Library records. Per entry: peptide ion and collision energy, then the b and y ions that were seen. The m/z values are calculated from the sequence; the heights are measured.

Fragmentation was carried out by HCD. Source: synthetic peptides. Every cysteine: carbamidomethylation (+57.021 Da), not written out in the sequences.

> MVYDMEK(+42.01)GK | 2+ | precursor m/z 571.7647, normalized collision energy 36
147.113: 600 [y1], 204.134: 1899 [y2], 231.116: 4700 [b2], 374.240: 10000 [y3], 394.180: 100 [b3]
470.201: 200 [b7++], 503.282: 3000 [y4], 509.206: 300 [b4], 634.323: 6201 [y5], 749.350: 5498 [y6]
912.413: 8901 [y7], 1011.482: 1200 [y8]

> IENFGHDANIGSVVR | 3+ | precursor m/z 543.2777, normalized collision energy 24
175.119: 300 [y1], 243.134: 5000 [b2], 259.158: 200 [y5++], 274.187: 500 [y2], 315.700: 600 [y6++]
349.666: 100 [b6++], 357.177: 600 [b3], 372.722: 100 [y7++], 373.256: 600 [y3], 407.180: 300 [b7++]
442.698: 400 [b8++], 460.288: 1801 [y4], 499.720: 2800 [b9++], 504.245: 100 [b4], 517.309: 10000 [y5]
534.283: 700 [y10++], 556.262: 1200 [b10++], 562.794: 1600 [y11++], 584.773: 300 [b11++], 628.289: 200 [b12++]
630.393: 900 [y6], 636.328: 1600 [y12++], 693.350: 10000 [y13++], 744.436: 400 [y7], 757.871: 4600 [y14++]
815.473: 200 [y8], 884.390: 300 [b8], 930.500: 200 [y9], 998.433: 2200 [b9]

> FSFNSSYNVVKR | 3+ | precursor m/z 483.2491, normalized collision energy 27
175.119: 900 [y1], 235.108: 3501 [b2], 303.214: 600 [y2], 308.200: 100 [y5++], 389.732: 600 [y6++]
402.282: 1600 [y3], 433.248: 1300 [y7++], 476.764: 4099 [y8++], 496.219: 100 [b4], 501.351: 700 [y4]
533.786: 6499 [y9++], 607.320: 9302 [y10++], 615.394: 1600 [y5], 650.836: 10000 [y11++], 778.457: 1500 [y6]
865.489: 1700 [y7], 952.521: 1899 [y8], 1066.564: 800 [y9]

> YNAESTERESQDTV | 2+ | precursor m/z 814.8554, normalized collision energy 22
219.134: 1899 [y2], 278.114: 3899 [b2], 334.161: 1100 [y3], 349.151: 2000 [b3], 462.219: 700 [y4]
478.193: 1600 [b4], 549.251: 800 [y5], 565.225: 400 [b5], 584.249: 100 [b10++], 648.279: 1100 [b11++]
666.273: 200 [b6], 676.302: 900 [y12++], 678.294: 500 [y6], 705.792: 5498 [b12++], 733.324: 700 [y13++]
756.316: 10000 [b13++], 795.316: 200 [b7], 834.395: 900 [y7], 951.417: 800 [b8], 963.438: 700 [y8]
1064.485: 1100 [y9], 1080.459: 1300 [b9], 1151.517: 3000 [y10], 1167.491: 1300 [b10], 1280.560: 1600 [y11]
1295.550: 1801 [b11], 1351.597: 2200 [y12], 1410.577: 1000 [b12]

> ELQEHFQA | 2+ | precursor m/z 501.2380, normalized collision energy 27
218.114: 7798 [y2], 243.134: 3000 [b2], 365.182: 3601 [y3], 371.193: 2400 [b3], 392.685: 3401 [b6++]
456.714: 7202 [b7++], 502.241: 5000 [y4], 631.283: 3999 [y5], 637.294: 6001 [b5], 784.362: 10000 [b6]

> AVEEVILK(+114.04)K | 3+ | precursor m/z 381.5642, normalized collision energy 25
147.113: 800 [y1], 171.113: 3201 [b2], 251.671: 300 [y3++], 300.155: 700 [b3], 308.213: 400 [y4++]
357.747: 300 [y5++], 389.251: 4199 [y2], 429.198: 2600 [b4], 486.790: 200 [y7++], 502.335: 10000 [y3]
528.266: 1300 [b5], 536.324: 100 [y8++], 615.419: 5698 [y4], 641.350: 200 [b6], 714.487: 3101 [y5]
843.530: 700 [y6], 972.572: 200 [y7]

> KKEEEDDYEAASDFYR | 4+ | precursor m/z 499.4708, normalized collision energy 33
129.102: 3999 [b2++], 175.119: 4199 [y1], 243.129: 700 [y3++], 257.197: 500 [b2], 258.145: 200 [b4++]
292.131: 100 [b7+++], 300.642: 200 [y4++], 338.182: 5000 [y2], 344.158: 600 [y5++], 379.677: 100 [y6++]
380.180: 500 [b6++], 386.240: 300 [b3], 437.693: 2800 [b7++], 485.251: 10000 [y3], 515.282: 500 [b4]
519.225: 2800 [b8++], 583.746: 4299 [b9++], 600.278: 5498 [y4], 619.265: 2800 [b10++], 644.325: 800 [b5]
654.783: 300 [b11++], 687.310: 8101 [y5], 698.299: 200 [b12++], 758.347: 2100 [y6], 759.352: 1400 [b6]
829.384: 900 [y7], 874.379: 1600 [b7], 1037.442: 700 [b8], 1166.485: 300 [b9]

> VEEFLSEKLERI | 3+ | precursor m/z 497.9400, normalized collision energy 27
132.102: 300 [y1], 229.118: 2400 [b2], 288.203: 200 [y2], 358.161: 200 [b3], 417.246: 200 [y3]
437.753: 900 [y7++], 494.295: 1200 [y8++], 530.330: 500 [y4], 567.830: 2100 [y9++], 632.351: 10000 [y10++]
658.425: 500 [y5], 696.872: 9502 [y11++], 787.467: 300 [y6], 874.499: 1300 [y7], 987.583: 500 [y8]
1134.652: 100 [y9]

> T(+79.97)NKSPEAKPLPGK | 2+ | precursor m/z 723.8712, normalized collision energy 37
147.113: 700 [y1], 204.134: 1300 [y2], 301.187: 10000 [y3], 414.271: 300 [y4], 468.779: 700 [y9++]
511.324: 4600 [y5], 576.343: 500 [y11++], 633.364: 200 [y12++], 639.419: 800 [y6], 710.456: 1200 [y7]
839.499: 500 [y8], 936.551: 8999 [y9], 1023.583: 6802 [y10], 1151.678: 300 [y11]

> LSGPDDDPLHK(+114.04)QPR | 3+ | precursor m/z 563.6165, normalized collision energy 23
201.123: 2000 [b2], 258.145: 100 [b3], 272.172: 100 [y2], 390.217: 200 [y5++], 400.230: 100 [y3]
495.286: 1400 [y7++], 552.799: 600 [y8++], 610.313: 600 [y9++], 642.368: 200 [y4], 667.826: 600 [y10++]
700.278: 200 [b7], 716.352: 2400 [y11++], 744.863: 10000 [y12++], 788.379: 7598 [y13++], 989.564: 300 [y7]

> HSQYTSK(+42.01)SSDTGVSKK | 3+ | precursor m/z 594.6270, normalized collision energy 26
147.113: 1200 [y1], 225.098: 1700 [b2], 309.138: 300 [b5++], 310.192: 4199 [y6++], 353.157: 400 [b3]
362.240: 1899 [y3], 367.706: 400 [y7++], 411.222: 1700 [y8++], 437.706: 400 [b7++], 454.738: 3501 [y9++]
461.308: 400 [y4], 481.222: 2000 [b8++], 516.220: 1801 [b4], 518.330: 2000 [y5], 539.791: 2200 [y10++]
583.307: 2800 [y11++], 617.268: 2700 [b5], 619.377: 3899 [y6], 632.776: 1400 [b11++], 633.830: 500 [y12++]
661.286: 300 [b12++], 704.300: 2300 [b6], 715.362: 900 [y13++], 734.404: 3601 [y7], 779.391: 2300 [y14++]
821.436: 5698 [y8], 822.907: 6001 [y15++], 874.405: 2700 [b7], 908.468: 10000 [y9], 961.437: 1000 [b8]
1078.574: 1000 [y10], 1163.496: 1600 [b10], 1165.606: 500 [y11]

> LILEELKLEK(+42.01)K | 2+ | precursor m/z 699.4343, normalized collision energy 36
147.113: 1400 [y1], 227.175: 10000 [b2], 317.218: 5601 [y2], 340.259: 1200 [b3], 344.224: 200 [y5++]
400.766: 400 [y6++], 446.261: 2000 [y3], 465.287: 600 [y7++], 469.302: 700 [b4], 529.808: 1899 [y8++]
541.329: 1400 [b9++], 559.345: 5498 [y4], 586.350: 5400 [y9++], 598.345: 1000 [b5], 642.892: 1200 [y10++]
687.440: 4399 [y5], 711.429: 200 [b6], 800.524: 3601 [y6], 839.524: 300 [b7], 929.567: 3899 [y7]
952.608: 500 [b8], 1058.609: 5200 [y8], 1081.650: 400 [b9], 1171.693: 7100 [y9], 1284.777: 400 [y10]